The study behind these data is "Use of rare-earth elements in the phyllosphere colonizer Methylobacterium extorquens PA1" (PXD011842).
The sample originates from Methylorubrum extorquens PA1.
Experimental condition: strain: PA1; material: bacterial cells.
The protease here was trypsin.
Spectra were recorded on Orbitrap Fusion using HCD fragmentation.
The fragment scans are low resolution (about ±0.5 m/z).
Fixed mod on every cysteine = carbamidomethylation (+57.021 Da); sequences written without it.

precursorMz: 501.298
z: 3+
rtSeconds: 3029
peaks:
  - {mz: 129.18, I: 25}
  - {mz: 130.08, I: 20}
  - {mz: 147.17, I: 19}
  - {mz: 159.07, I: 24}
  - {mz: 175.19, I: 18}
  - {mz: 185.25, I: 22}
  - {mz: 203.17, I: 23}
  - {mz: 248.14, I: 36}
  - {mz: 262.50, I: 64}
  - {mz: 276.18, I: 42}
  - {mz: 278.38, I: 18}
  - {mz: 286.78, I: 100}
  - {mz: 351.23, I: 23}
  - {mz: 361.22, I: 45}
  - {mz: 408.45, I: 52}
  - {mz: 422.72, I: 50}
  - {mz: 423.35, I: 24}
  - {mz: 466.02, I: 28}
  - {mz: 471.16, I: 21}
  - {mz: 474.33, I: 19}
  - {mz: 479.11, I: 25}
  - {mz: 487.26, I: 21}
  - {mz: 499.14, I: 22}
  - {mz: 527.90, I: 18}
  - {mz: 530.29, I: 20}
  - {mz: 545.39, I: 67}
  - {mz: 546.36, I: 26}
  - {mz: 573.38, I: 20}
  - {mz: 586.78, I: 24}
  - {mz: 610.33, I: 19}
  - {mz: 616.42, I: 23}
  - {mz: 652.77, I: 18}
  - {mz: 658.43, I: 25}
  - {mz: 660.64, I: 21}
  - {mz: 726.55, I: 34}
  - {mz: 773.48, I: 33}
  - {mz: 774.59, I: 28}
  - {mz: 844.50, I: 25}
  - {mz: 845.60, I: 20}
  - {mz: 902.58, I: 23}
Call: RKAMLEDIAILTK
Chance of being right: 99%
Modified residues: none
Calculated monoisotopic mass: 1500.8698 Da
Matched intensity: 35%
Observed mass: 1500.872 Da
Residues the ladder does not order: R1-M4
Peak identities: a1 or y1-18 129.18 | y1 147.17 | y2 248.14 | y3 361.22 | b7^2 422.72 | y4 474.33 | b4 487.26 | y5 545.39 | y5 13C 546.36 | y6 658.43 | y7 773.48 | b7 844.50 | y8 902.58